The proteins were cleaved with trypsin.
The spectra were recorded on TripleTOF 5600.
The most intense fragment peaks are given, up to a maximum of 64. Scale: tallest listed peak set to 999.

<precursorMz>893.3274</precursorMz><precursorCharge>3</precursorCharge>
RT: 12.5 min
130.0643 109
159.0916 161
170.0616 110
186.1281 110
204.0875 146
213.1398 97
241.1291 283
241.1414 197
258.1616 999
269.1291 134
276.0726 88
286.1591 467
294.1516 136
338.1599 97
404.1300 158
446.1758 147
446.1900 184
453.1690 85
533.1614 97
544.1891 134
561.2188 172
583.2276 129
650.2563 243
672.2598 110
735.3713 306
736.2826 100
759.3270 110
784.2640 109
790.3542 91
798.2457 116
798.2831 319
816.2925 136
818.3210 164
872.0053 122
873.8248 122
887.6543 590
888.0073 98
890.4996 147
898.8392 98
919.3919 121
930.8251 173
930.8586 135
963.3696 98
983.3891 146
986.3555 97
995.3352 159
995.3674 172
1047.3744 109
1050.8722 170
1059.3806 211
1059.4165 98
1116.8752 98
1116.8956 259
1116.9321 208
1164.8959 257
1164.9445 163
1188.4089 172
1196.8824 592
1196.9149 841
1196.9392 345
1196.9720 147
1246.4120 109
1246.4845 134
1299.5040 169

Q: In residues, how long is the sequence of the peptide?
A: 21 residues long.

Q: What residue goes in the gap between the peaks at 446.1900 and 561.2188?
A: The residue matching the gap of 115.0288 is aspartate (D), residue mass 115.0269.

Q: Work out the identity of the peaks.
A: a2 258.1616, y19²⁺ 1196.9149, p-NH3³⁺ 887.6543, b2 286.1591, y19³⁺ 798.2831, y18²⁺ 1116.8956, y10²⁺ 650.2563, y17²⁺ 1059.3806, b3 446.1900, y15²⁺ 930.8251, b4 561.2188, y16²⁺ 995.3674, y19-NH3²⁺ 1188.4089, y17-NH3²⁺ 1050.8722, y10 1299.5040, b6 818.3210, immonium W 159.0916, int C[+57.0215]DQ 404.1300, y7 983.3891, y2 294.1516, y13²⁺ 816.2925, y4 583.2276, y14²⁺ 873.8248, b5-NH3 672.2598, b8 1047.3744, y12²⁺ 736.2826, y15-CH4SO²⁺ 898.8392, y16-H2O²⁺ 986.3555, y6-CH4SO 790.3542

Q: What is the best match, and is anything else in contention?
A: WVC[+57.0215]DQENDC[+57.0215]GDNSDERDC[+57.0215]EM[+15.9949]K - confident